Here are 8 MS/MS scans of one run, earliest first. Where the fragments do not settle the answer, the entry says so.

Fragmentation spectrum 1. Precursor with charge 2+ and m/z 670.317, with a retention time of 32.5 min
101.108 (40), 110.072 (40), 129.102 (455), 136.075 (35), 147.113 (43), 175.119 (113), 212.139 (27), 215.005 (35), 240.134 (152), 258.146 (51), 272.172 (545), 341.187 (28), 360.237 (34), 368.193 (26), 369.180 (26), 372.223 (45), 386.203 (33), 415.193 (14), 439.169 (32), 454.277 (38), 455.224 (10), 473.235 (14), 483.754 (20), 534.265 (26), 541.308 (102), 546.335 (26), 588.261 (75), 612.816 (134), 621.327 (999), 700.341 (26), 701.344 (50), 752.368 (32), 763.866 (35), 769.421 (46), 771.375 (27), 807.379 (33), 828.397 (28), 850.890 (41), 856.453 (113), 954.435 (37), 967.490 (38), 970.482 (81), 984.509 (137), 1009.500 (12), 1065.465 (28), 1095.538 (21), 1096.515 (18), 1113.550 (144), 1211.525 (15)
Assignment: KEQSDISIS(+79.97)PR, probability 99%
Cleavages seen: 9 of 10; Protein: Arginine/serine-rich coiled-coil protein 2 (Rsrc2, S4R2L4); Organism: Mus musculus
Assigned peaks:
- 101.108: a_1
- 175.119: y_1
- 240.134: b_2-H2O
- 258.146: b_2
- 272.172: y_2
- 368.193: b_3-H2O
- 369.180: b_3-NH3
- 386.203: b_3
- 439.169: y_3
- 454.277: y_4-H3PO4
- 455.224: b_4-H2O
- 473.235: b_4
- 541.308: y_5-H3PO4
- 588.261: b_5
- 621.327: parent-H3PO4++
- 701.344: b_6
- 752.368: y_6
- 769.421: y_7-H3PO4
- 856.453: y_8-H3PO4
- 954.435: y_8
- 970.482: b_9-H3PO4
- 984.509: y_9-H3PO4
- 1065.465: y_9-NH3
- 1113.550: y_10-H3PO4
- 1211.525: y_10

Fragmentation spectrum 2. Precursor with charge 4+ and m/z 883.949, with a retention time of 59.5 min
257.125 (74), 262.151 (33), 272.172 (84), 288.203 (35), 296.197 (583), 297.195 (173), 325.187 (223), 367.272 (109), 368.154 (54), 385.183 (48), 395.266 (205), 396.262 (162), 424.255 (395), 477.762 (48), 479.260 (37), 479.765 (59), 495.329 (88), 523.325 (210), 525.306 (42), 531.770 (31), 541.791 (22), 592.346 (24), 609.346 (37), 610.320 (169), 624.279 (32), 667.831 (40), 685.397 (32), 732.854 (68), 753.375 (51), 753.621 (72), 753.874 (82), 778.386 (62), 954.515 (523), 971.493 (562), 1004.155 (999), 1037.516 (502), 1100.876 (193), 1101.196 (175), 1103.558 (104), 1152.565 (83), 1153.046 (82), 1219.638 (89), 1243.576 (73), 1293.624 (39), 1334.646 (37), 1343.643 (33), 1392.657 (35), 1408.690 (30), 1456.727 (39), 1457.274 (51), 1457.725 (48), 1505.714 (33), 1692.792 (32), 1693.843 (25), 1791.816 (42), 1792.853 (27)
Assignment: GAPVVVPELGKPRQS(+79.97)PLTYEDHGAPFTSHLPR, probability 55%; or GAPVVVPELGKPRQSPLTY(+79.97)EDHGAPFTSHLPR, probability 15%; or GAPVVVPELGKPRQSPLT(+79.97)YEDHGAPFTSHLPR, probability 5%
Localization is not certain.
Assigned peaks for the leading candidate:
- 272.172: y_2
- 296.197: int. PVV
- 325.187: b_4
- 395.266: int. PVVV
- 396.262: a_5
- 424.255: b_5
- 477.762: y_8++
- 495.329: a_6
- 523.325: b_6
- 525.306: int. PELGK
- 541.791: y_10++
- 609.346: y_5
- 610.320: y_11++
- 667.831: y_12++
- 954.515: y_8
- 1004.155: y_26+++
- 1219.638: y_11
- 1243.576: y_21++
- 1334.646: y_12
- 1456.727: y_26-H3PO4++
- 1505.714: y_26++
- 1693.843: y_30-H2O++

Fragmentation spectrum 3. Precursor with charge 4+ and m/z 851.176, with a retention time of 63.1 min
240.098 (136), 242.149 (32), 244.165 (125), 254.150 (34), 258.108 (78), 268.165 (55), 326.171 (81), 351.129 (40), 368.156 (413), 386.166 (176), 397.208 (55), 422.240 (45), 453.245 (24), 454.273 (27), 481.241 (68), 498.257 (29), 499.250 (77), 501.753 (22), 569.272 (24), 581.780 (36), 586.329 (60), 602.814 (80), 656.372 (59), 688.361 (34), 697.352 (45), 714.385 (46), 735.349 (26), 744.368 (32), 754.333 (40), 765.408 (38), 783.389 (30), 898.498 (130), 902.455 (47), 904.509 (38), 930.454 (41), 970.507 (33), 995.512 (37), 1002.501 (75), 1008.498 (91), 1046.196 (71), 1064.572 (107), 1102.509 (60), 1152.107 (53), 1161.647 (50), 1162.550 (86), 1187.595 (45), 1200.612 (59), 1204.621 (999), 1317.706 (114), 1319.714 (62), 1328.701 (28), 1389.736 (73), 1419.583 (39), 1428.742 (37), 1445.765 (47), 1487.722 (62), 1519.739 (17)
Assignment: APVETAQPAHPSPVSVSMKPDLPS(+79.97)PLSSQAAPK, probability 85%
Cleavages seen: 10 of 32; Protein: Msx2-interacting protein (Spen, Q62504); Organism: Mus musculus
Assigned peaks:
- 244.165: y_2
- 268.165: b_3
- 326.171: int. PVE
- 397.208: b_4
- 498.257: b_5
- 501.753: b_10++
- 581.780: y_11++
- 688.361: y_7
- 697.352: b_7
- 735.349: y_14-H2O++
- 744.368: y_14++
- 898.498: y_9
- 902.455: y_26+++
- 1002.501: b_10
- 1064.572: y_11-H3PO4
- 1162.550: y_11
- 1389.736: y_14-H3PO4
- 1487.722: y_14

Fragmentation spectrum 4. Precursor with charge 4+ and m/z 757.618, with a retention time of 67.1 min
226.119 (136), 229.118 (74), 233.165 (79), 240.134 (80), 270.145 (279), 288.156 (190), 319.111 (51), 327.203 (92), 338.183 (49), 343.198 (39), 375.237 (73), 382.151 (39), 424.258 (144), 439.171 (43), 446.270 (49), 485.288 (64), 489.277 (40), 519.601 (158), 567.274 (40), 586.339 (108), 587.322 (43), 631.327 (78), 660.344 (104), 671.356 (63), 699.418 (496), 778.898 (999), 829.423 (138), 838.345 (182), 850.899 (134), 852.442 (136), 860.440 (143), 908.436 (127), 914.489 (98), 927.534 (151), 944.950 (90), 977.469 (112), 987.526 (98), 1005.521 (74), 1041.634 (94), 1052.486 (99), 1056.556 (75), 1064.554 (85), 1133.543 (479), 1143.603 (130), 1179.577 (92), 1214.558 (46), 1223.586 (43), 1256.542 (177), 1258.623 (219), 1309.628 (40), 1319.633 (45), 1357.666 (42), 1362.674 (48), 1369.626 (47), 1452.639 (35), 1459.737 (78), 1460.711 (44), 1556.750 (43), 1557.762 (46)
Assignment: SSLMPQHSLGCDITPPTKPQWSMELSR via the M+1 peak, probability 90%
Cleavages seen: 10 of 26; Protein: Transcription initiation factor TFIID subunit 2 (Taf2, B9EJX5); Organism: Mus musculus
Assigned peaks:
- 226.119: int. PQ
- 229.118: int. DI
- 270.145: b_3-H2O
- 288.156: b_3
- 327.203: int. PTK
- 338.183: int. HSL
- 375.237: y_3
- 424.258: int. PPTK
- 519.601: y_13+++
- 567.274: y_9++
- 631.327: y_10++
- 778.898: y_13++
- 829.423: y_14++
- 908.436: y_7
- 1133.543: y_9
- 1256.542: b_12
- 1362.674: y_11
- 1369.626: b_13
- 1459.737: y_12

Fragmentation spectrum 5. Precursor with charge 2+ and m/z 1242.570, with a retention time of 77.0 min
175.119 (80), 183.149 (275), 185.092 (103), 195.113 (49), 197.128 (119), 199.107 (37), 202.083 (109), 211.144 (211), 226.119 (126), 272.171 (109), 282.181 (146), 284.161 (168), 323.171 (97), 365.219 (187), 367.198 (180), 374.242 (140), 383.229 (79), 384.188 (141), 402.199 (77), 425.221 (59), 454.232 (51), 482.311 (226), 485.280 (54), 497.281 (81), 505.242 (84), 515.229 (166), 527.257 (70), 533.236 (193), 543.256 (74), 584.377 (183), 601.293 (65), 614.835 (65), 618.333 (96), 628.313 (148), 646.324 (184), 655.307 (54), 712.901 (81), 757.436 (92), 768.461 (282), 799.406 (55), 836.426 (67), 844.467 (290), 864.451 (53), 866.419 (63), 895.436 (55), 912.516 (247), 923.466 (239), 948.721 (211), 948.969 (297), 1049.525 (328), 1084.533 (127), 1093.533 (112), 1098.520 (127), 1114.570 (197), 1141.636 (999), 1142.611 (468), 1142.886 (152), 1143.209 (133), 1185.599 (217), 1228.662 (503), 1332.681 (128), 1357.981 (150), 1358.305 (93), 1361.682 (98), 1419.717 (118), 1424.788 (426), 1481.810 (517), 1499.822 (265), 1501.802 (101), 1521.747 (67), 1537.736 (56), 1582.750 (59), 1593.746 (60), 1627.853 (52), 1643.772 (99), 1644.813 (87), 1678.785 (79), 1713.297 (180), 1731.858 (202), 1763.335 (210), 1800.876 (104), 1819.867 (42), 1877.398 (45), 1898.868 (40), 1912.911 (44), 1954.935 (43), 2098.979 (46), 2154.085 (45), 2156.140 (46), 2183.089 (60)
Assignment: NSSPSIS(+79.97)PNTSFASDGSPSPLGGIK, probability 85%; or NSSPS(+79.97)ISPNTSFASDGSPSPLGGIK, probability 10%
Localization is not certain.
Cleavages seen: 13 of 24; Protein: 5'-3' exoribonuclease 2 (Xrn2, Q9DBR1); Organism: Mus musculus
Assigned peaks for the leading candidate:
- 202.083: b_2
- 374.242: y_4
- 584.377: y_6
- 655.307: b_7-H3PO4
- 768.461: y_8
- 866.419: y_18++
- 912.516: y_10
- 1049.525: y_22-H3PO4++
- 1098.520: y_22++
- 1114.570: y_12
- 1185.599: y_13
- 1332.681: y_14
- 1419.717: y_15
- 1731.858: y_18
- 1800.876: y_19-H3PO4
- 1898.868: y_19
- 2098.979: y_21

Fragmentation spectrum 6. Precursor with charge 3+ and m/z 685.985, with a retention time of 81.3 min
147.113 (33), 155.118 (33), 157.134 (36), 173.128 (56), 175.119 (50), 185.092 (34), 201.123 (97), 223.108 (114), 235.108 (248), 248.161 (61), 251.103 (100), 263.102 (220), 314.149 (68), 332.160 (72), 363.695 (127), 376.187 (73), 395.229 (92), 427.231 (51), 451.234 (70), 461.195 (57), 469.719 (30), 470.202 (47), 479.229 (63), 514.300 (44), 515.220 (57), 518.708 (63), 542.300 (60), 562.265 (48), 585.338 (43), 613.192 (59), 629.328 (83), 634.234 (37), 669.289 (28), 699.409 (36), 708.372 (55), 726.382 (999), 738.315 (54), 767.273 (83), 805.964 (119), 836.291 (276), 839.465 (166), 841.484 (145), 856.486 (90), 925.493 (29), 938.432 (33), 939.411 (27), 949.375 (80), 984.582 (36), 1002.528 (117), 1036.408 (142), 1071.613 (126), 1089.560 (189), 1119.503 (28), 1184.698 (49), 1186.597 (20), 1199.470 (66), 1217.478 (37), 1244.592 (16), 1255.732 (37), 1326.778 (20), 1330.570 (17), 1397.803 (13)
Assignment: SDSRS(+79.97)PGSISYLPSFFTK, probability 60%; or SDS(+79.97)RSPGSISYLPSFFTK, probability 20%; or S(+79.97)DSRSPGSISYLPSFFTK, probability 10%
Localization is not certain.
Protein: Nuclear receptor corepressor 1 (Ncor1, Q60974); Organism: Mus musculus
Assigned peaks for the leading candidate:
- 147.113: y_1
- 173.128: int. SI-CO
- 185.092: int. PS
- 201.123: int. SI
- 223.108: int. SY-CO
- 235.108: int. SF
- 248.161: y_2
- 251.103: int. SY
- 314.149: int. PSF-H2O
- 332.160: int. PSF
- 363.695: y_6++
- 395.229: y_3
- 479.229: int. PSFF
- 515.220: b_5-H3PO4
- 518.708: b_10-H2O++
- 542.300: y_4
- 613.192: b_5
- 629.328: y_5
- 669.289: b_7-H3PO4
- 708.372: y_6-H2O
- 726.382: y_6
- 767.273: b_7
- 836.291: b_8-H2O
- 839.465: y_7
- 949.375: b_9-H2O
- 1002.528: y_8
- 1036.408: b_10-H2O
- 1089.560: y_9
- 1119.503: b_11-H3PO4
- 1199.470: b_11-H2O
- 1217.478: b_11
- 1330.570: b_12

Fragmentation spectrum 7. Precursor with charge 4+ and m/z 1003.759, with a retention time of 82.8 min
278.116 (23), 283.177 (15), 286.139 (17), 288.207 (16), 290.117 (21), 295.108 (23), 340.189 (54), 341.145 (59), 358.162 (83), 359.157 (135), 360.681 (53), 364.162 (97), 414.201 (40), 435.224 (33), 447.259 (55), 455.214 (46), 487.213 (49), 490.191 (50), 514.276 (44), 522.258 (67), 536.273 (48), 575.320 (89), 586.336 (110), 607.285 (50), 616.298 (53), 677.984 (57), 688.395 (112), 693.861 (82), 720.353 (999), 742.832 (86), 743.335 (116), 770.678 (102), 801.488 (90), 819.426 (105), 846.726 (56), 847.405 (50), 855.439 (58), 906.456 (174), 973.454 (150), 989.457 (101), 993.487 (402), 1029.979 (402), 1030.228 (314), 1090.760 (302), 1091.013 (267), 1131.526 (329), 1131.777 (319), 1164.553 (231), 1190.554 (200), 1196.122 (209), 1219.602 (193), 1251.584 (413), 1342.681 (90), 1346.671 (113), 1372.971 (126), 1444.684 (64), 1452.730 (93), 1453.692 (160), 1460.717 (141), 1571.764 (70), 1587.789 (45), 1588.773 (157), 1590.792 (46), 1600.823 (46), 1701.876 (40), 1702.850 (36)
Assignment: TMVSLGVKNPMLDLTSLEDKPLDEGYGISSVPSTSNSK via the M+2 peak, probability 90%
Cleavages seen: 11 of 37; Protein: General transcription factor IIH subunit 1 (Gtf2h1, E9QKD9); Organism: Mus musculus
Assigned peaks:
- 278.116: int. GYG
- 286.139: int. PST
- 358.162: int. LED
- 360.681: y_7++
- 435.224: y_4
- 455.214: int. PLDE
- 487.213: int. PSTSN
- 514.276: b_10++
- 536.273: y_5
- 693.861: b_13++
- 720.353: y_7
- 819.426: y_8
- 906.456: y_9
- 993.487: y_10
- 1342.681: b_25++
- 1452.730: b_27++
- 1587.789: b_30-NH3++
- 1588.773: y_30-H2O++
- 1600.823: b_15
- 1702.850: y_32-NH3++

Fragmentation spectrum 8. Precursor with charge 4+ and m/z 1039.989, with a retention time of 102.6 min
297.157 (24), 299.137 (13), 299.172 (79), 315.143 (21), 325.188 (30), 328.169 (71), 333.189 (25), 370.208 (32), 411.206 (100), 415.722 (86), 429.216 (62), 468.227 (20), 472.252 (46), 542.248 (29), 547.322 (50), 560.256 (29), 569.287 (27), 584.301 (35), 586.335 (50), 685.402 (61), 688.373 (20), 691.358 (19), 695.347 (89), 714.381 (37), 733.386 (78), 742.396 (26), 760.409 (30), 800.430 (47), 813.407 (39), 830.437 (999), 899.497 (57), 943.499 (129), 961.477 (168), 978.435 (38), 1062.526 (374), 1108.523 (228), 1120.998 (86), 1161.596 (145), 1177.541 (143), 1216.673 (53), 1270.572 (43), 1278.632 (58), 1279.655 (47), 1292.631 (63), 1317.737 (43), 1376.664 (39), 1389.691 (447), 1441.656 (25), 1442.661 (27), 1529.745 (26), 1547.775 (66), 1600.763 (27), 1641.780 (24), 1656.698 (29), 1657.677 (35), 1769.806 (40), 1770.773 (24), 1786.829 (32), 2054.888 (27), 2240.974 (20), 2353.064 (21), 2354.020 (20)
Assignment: GQLADVCLDTPLCNGHTTGM(+15.99)D(-18.01)VLWAGTPMVTMPGETLASR, probability 10%; or GQLADVCLD(-18.01)TPLCNGHTTGM(+15.99)DVLWAGTPMVTMPGETLASR, probability 10%; or GQLADVCLDT(-18.01)PLCNGHTTGM(+15.99)DVLWAGTPMVTMPGETLASR, probability 5%; or GQLADVCLDTPLCNGHT(-18.01)TGM(+15.99)DVLWAGTPMVTMPGETLASR, probability 5%
Localization is not certain.
Assigned peaks for the leading candidate:
- 299.172: b_3
- 315.143: int. WAG
- 328.169: int. PMV
- 333.189: y_3
- 370.208: b_4
- 415.722: y_8++
- 429.216: int. TPMV
- 547.322: y_5
- 560.256: int. PMVTM
- 584.301: b_6
- 695.347: y_13++
- 733.386: y_7
- 813.407: y_8-NH3
- 830.437: y_8
- 961.477: y_9
- 1062.526: y_10
- 1161.596: y_11
- 1292.631: y_12
- 1389.691: y_13
- 1529.745: y_15-H2O
- 2353.064: b_23

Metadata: Source organism: Mus musculus. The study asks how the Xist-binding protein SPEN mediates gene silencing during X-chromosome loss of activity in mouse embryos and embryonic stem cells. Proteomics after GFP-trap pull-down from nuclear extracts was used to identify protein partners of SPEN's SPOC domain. The proteins underwent trypsin digestion. The peptide ions were fragmented by HCD; the mass spectrometer was Q Exactive HF-X.